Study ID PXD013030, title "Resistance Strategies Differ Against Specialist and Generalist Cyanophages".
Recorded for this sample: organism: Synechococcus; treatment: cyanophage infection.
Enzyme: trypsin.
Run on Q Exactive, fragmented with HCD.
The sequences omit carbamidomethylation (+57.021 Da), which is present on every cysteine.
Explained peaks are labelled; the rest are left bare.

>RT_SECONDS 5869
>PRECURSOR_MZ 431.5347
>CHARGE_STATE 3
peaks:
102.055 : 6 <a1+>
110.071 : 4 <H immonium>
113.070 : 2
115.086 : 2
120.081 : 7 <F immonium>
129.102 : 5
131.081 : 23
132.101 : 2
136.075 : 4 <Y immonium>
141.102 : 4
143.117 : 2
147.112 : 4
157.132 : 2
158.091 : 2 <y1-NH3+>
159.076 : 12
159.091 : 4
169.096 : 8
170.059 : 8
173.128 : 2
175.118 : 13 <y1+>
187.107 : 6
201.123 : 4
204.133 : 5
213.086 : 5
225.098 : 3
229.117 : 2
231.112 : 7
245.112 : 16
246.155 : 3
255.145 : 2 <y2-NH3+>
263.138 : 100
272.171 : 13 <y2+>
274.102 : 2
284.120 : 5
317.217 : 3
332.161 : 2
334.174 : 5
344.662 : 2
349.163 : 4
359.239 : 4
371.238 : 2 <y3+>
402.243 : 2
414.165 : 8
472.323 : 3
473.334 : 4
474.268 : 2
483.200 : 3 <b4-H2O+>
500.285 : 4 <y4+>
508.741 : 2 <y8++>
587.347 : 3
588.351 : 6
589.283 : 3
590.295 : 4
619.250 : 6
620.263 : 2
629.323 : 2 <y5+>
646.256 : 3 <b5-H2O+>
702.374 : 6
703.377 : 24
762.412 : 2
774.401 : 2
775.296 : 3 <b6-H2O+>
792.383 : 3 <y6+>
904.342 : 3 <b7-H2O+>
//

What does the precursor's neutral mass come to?
1291.582 Da, calculated as (m/z − 1.00728) × 3.

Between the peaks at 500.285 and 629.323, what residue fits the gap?
Gap: 129.038 | Match: glutamate (E) | Residue mass: 129.043

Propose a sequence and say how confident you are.
EFSHYEEVPR
Confidence in the match: very high, 99%
Next best: nothing close

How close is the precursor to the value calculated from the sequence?
A theoretical m/z of 431.5350 puts the error at -0.8 ppm.